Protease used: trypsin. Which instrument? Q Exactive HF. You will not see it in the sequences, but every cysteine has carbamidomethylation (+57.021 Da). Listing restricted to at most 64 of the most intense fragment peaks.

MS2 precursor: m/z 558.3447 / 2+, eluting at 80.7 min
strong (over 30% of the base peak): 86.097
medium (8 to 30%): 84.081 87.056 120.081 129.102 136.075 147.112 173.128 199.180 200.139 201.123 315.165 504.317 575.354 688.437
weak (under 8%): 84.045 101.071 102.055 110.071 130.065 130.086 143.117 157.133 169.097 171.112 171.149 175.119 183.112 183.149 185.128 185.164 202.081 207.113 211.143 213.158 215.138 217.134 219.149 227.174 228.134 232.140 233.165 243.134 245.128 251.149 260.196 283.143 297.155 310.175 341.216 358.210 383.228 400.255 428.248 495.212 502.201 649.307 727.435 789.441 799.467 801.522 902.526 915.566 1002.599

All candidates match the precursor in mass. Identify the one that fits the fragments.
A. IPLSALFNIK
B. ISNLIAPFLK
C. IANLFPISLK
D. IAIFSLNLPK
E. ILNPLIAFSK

B
Ion types: b and y; matched: 4 for A, 11 for B, 4 for C, 3 for D and 4 for E.

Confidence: very high, 99%
Explained peaks: immonium K-NH3 at 84.081; immonium L/I at 86.097; immonium N at 87.056; immonium F at 120.081; y1-H2O at 129.102; y1-NH3 at 130.086; y1 at 147.112; internal-IA-CO at 157.133; internal-AP at 169.097; a2 at 173.128; b2-H2O at 183.112; internal-IA at 185.128; internal-LI-CO at 199.180; internal-NL-CO at 200.139; b2 at 201.123; internal-SN at 202.081; internal-PF-CO at 217.134; internal-LI at 227.174; internal-NL at 228.134; internal-PF at 245.128; y2 at 260.196; b3-H2O at 297.155; b3 at 315.165; internal-NLI at 341.216; internal-PFL at 358.210; a4 at 400.255; b4 at 428.248; y4 at 504.317; y5 at 575.354; y6 at 688.437; y7 at 801.522; y8 at 915.566; y9 at 1002.599